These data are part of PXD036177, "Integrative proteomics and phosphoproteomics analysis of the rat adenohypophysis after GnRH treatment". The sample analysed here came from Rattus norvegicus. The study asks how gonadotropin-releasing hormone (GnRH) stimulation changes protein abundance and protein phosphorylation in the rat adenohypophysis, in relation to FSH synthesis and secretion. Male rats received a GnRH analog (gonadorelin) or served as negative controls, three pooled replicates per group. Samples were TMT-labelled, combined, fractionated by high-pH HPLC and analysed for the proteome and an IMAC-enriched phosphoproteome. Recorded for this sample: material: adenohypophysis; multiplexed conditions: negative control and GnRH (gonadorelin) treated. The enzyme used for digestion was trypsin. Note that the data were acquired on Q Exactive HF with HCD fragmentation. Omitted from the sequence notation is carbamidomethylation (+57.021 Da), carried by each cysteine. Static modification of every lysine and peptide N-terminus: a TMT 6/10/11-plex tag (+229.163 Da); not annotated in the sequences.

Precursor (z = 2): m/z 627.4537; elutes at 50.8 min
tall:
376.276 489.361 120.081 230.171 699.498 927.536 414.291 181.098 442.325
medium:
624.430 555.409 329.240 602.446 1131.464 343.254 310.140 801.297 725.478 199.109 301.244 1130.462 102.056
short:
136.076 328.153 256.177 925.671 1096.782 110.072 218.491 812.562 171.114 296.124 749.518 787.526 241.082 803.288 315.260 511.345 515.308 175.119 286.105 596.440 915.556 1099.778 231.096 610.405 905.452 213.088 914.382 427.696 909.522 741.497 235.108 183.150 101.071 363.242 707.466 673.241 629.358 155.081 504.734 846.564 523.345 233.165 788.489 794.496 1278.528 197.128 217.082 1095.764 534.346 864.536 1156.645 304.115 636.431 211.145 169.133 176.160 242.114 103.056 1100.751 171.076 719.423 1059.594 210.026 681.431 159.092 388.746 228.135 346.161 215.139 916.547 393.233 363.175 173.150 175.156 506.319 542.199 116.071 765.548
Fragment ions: 376.276 (y(1) +K), 489.361 (y(2) +L), 602.446 (y(3) +L), 699.498 (y(4) +P), 925.671 (y(6) +IL), 329.240 (b(1) +V), 442.325 (b(2) +I), 555.409 (b(3) +L), 765.548 (b(5) +PL), 301.244 (a(1)), 230.171 (tag ion)
Rank 1: VILPLLK (0.75); alternatively VIIPLLK (0.05); alternatively VLIPLIK (0.05); alternatively VILPILK (0.05)
The sequence fits with Ile and with Leu.